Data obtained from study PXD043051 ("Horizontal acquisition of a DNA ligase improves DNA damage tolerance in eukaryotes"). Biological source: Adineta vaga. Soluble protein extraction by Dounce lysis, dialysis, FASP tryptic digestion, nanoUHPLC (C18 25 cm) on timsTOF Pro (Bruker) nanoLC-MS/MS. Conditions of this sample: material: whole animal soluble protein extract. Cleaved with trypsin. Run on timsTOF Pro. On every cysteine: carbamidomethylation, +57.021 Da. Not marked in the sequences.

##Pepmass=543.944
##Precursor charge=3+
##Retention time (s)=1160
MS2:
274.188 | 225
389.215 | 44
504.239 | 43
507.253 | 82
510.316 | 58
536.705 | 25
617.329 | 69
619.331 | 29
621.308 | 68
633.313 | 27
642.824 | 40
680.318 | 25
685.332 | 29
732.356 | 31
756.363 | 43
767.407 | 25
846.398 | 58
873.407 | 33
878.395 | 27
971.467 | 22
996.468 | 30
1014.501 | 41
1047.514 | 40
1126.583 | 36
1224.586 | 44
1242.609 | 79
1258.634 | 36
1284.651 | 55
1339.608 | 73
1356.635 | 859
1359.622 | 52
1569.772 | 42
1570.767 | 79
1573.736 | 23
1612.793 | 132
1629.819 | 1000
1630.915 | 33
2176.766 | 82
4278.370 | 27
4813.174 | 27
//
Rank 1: RLTRPCNDLDDVR, 99%
Calculated monoisotopic mass: 1628.8053 Da
Backbone bonds with an ion: 6 of 12
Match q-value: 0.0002
Order not fixed by the main ion series: R1-C6, V12-R13
Annotated peaks:
mz,ion
274.188,y2
389.215,y3
504.239,y4
617.329,y5
732.356,y6
846.398,y7
507.253,b8++
1126.583,b9
621.308,b10++
1356.635,b11
510.316,b4-NH3
767.407,b6-NH3
996.468,b8-NH3
1224.586,b10-NH3
1339.608,b11-NH3
1629.819,precursor